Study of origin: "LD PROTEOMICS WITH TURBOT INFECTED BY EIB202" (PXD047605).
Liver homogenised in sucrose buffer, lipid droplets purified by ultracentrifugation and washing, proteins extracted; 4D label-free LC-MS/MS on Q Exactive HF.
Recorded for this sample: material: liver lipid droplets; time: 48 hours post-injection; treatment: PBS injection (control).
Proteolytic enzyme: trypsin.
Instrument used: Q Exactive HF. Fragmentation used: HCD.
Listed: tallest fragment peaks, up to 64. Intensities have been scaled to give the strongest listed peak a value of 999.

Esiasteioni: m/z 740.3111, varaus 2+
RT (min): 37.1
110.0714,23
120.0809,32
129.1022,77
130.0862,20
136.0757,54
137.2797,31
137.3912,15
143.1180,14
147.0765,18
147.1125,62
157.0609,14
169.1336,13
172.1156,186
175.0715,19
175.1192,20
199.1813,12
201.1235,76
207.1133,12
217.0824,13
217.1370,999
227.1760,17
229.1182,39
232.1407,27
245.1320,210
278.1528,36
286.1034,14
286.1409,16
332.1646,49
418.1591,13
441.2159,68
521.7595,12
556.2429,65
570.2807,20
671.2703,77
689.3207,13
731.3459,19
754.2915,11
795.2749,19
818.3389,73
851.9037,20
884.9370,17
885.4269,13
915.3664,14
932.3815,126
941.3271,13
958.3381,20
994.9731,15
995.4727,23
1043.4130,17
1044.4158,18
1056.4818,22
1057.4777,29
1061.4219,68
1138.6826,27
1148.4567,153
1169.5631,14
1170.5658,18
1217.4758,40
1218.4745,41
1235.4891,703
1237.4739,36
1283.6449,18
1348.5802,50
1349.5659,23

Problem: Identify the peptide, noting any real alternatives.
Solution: MISSENFDDYMK
Conf.: very high, 99%

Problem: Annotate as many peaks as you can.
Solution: 120.0809: imm(F) | 129.1022: y1-H2O | 130.0862: y1-NH3 | 136.0757: imm(Y) | 147.0765: internal-SS-CO | 147.1125: y1 | 157.0609: internal-SS-H2O | 175.0715: internal-SS | 201.1235: internal-IS | 217.0824: internal-SE | 217.1370: a2 | 245.1320: b2 | 278.1528: y2 | 332.1646: b3 | 418.1591: internal-SSEN | 441.2159: y3 | 556.2429: y4 | 671.2703: y5 | 818.3389: y6 | 932.3815: y7 | 1043.4130: y8-H2O | 1044.4158: y8-H2O M+1 | 1061.4219: y8 | 1148.4567: y9 | 1217.4758: y10-H2O | 1218.4745: y10-H2O M+1 | 1235.4891: y10 | 1348.5802: y11

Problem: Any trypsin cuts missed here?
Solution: Missed cleavages: none.

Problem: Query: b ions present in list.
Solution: b2 and b3.

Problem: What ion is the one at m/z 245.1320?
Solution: m/z 245.1320 is identified as b2, representing the first 2 residues (MI), charge 1+.

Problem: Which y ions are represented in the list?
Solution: y1, y2, y3, y4, y5, y6, y7, y8, y9, y10 and y11.